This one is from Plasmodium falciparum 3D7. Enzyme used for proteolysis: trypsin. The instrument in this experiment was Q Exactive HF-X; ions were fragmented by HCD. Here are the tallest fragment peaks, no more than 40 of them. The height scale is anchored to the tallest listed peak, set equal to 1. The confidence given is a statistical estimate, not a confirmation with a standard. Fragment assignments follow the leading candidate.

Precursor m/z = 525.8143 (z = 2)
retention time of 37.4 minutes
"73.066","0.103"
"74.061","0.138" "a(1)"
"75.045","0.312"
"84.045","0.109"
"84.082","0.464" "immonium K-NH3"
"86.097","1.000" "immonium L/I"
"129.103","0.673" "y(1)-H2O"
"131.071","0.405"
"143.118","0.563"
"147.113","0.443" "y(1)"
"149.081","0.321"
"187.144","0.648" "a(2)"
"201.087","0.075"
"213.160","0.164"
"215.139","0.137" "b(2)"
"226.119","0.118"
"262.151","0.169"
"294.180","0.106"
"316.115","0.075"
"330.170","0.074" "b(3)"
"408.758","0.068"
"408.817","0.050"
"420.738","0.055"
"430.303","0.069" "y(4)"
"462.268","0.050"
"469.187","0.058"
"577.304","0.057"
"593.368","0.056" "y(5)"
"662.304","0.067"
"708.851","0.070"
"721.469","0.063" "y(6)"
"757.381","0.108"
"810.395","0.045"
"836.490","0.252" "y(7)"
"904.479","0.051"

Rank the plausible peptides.
  TLDKYGLIK - 0.99

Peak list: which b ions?
b2 and b3.

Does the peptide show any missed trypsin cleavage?
Uncut after K4; total 1.

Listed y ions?
y1, y4, y5, y6 and y7.